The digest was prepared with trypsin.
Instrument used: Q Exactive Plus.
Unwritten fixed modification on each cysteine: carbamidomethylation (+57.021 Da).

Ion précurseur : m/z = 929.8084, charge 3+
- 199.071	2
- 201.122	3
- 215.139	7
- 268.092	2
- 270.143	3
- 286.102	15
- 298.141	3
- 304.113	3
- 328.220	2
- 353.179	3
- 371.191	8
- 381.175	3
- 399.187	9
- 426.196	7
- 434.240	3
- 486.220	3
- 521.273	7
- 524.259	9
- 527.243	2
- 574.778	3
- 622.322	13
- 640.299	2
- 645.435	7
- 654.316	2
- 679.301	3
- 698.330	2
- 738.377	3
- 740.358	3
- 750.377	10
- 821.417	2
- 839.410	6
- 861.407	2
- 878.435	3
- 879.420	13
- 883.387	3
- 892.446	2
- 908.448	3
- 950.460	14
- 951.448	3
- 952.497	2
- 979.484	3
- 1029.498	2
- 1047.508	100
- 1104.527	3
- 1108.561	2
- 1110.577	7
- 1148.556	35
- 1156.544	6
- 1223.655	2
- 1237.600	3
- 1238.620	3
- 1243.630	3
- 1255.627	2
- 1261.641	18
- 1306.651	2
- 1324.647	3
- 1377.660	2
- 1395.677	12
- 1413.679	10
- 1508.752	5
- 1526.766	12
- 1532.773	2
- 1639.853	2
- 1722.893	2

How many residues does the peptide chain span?
Length: 26 residues.

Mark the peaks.
434.240 is y(3) +TWK, 521.273 is y(4) +S, 622.322 is y(5) +T, 750.377 is y(6) +Q, 879.420 is y(7) +E, 950.460 is y(8) +A, 1047.508 is y(9) +P, 524.259 is y(9)²⁺, 1148.556 is y(10) +T, 574.778 is y(10)²⁺, 1261.641 is y(11) +L, 304.113 is b(3) +ESS, 1156.544 is b(11), 1255.627 is b(12) +V, 1413.679 is b(14) +SA, 1526.766 is b(15) +L, 1639.853 is b(16) +L, 861.407 is y(7)-H2O, 1029.498 is y(9)-H2O, 1243.630 is y(11)-H2O, 199.071 is b(2)-H2O, 286.102 is b(3)-H2O, 399.187 is b(4)-H2O, 486.220 is b(5)-H2O, 1237.600 is b(12)-H2O, 1324.647 is b(13)-H2O, 1395.677 is b(14)-H2O, 1508.752 is b(15)-H2O, 1722.893 is b(17)-H2O, 201.122 is int SI, 215.139 is int LT, 270.143 is int TPA, 298.141 is int PAE, 328.220 is int LLT, 426.196 is int PAEQ, 527.243 is int PAEQT

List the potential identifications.
ESSISTALEHTVSALLTPAEQTSTWK
How sure: very high

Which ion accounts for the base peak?
m/z 1047.508 represents y(9), namely the last 9 residues (PAEQTSTWK), charge 1+.

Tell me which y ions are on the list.
y3, y4, y5, y6, y7, y8, y9, y10 and y11.

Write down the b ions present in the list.
b3, b11, b12, b14, b15 and b16.

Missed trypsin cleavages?
No, none.